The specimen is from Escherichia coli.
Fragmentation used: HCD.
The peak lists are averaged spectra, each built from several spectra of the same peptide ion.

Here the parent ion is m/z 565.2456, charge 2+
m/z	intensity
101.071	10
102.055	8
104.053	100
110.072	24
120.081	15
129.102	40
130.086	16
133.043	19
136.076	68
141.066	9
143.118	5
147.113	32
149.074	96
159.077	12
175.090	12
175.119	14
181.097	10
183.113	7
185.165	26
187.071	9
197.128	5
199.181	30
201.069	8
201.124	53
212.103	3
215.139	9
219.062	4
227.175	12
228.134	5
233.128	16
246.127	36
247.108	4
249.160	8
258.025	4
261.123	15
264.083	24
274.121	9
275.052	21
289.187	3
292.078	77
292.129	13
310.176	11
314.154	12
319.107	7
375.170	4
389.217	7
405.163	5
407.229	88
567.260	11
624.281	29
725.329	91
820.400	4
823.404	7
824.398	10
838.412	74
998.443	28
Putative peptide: MC[Carbamidomethyl]ITGC[Carbamidomethyl]PYK - 99%
Mods: carbamidomethylation on C2 and carbamidomethylation on C6
Elemental formula: C47H76N12O14S3
Calculated mass: 1128.4766 Da
Matched intensity: 66%
Bond coverage: 8 of 8
Species: Escherichia coli
Residues whose order the peaks leave open: none
Marked peaks:
147.113,y(1) +K
310.176,y(2) +Y
407.229,y(3) +P
567.260,y(4) +C[Carbamidomethyl]
624.281,y(5) +G
725.329,y(6) +T
838.412,y(7) +I
998.443,y(8) +C[Carbamidomethyl]
292.078,b(2) +MC[Carbamidomethyl]
405.163,b(3) +I
129.102,y(1)-H2O
130.086,y(1)-NH3
389.217,y(3)-H2O
820.400,y(7)-H2O
264.083,a(2)
141.066,TG-H2O internal
159.077,TG internal
197.128,IT-H2O internal
215.139,IT internal
233.128,PY-CO internal
246.127,C[Carbamidomethyl]I-CO internal
261.123,PY internal
274.121,C[Carbamidomethyl]I internal
319.107,TGC[Carbamidomethyl] internal
375.170,C[Carbamidomethyl]IT internal
104.053,imm. M
133.043,imm. C(cam)
136.076,imm. Y